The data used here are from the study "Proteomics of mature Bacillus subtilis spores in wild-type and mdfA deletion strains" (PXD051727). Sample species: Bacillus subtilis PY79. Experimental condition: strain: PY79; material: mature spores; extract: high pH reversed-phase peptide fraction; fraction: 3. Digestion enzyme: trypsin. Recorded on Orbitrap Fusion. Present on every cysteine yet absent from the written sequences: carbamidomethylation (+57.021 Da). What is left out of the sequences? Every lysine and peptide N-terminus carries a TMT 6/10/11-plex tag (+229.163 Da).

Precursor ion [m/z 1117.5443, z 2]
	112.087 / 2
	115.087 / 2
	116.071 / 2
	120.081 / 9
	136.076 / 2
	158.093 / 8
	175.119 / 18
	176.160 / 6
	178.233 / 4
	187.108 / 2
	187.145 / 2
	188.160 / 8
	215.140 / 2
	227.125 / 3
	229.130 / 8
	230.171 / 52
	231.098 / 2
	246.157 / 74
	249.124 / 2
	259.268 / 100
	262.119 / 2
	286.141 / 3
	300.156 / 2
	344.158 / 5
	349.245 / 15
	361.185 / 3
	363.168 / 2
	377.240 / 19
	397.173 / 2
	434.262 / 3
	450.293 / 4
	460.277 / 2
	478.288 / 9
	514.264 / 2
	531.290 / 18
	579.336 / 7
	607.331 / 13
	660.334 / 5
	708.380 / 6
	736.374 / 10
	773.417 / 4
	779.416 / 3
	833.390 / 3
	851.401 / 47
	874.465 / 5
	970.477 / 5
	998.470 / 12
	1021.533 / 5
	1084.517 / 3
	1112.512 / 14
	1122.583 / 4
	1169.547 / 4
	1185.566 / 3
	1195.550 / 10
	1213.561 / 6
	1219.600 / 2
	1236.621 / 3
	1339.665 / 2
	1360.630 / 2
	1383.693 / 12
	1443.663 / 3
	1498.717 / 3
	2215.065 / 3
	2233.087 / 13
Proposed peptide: FTEEDFNTFTIEGLDAR
Conf.: very high
PTMs: only the fixed ones
Formula: C97[13C]4H149N22[15N]O34
Theoretical neutral mass: 2233.0742 Da
Mass error: -0.1 ppm
Cleavages seen: 15 of 16
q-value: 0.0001
Protein: UPF0637 protein YktB (yktB, Q45498)
Protein positions: 6-22
Precursor neutral mass: 2233.074 Da
Residues whose order the peaks leave open: G13-L14
Matched peaks: y1 +R at 175.119 | y2 +A at 246.157 | y3 +D at 361.185 | y5 +GL at 531.290 | y6 +E at 660.334 | y7 +I at 773.417 | y8 +T at 874.465 | y9 +F at 1021.533 | y10 +T at 1122.583 | y11 +N at 1236.621 | y12 +F at 1383.693 | y13 +D at 1498.717 | b1 +F at 377.240 | b2 +T at 478.288 | b3 +E at 607.331 | b4 +E at 736.374 | b5 +D at 851.401 | b6 +F at 998.470 | b7 +N at 1112.512 | b8 +T at 1213.561 | b9 +F at 1360.630 | y1-NH3 at 158.093 | y2-NH3 at 229.130 | y3-NH3 at 344.158 | y5-NH3 at 514.264 | y11-NH3 at 1219.600 | b2-H2O at 460.277 | b5-H2O at 833.390 | b8-H2O at 1195.550 | b10-H2O at 1443.663 | a1 at 349.245 | a2 at 450.293 | a3 at 579.336 | a4 at 708.380 | a6 at 970.477 | a7 at 1084.517 | a8 at 1185.566 | int(TI-CO) at 187.145 | int(TI) at 215.140 | int(TE) at 231.098 | int(TF) at 249.124 | int(FN) at 262.119 | int(GLD) at 286.141 | int(IEG) at 300.156 | int(FNT) at 363.168 | Imm-R-NH3 at 112.087 | Imm-F at 120.081 | cleaved tag at 230.171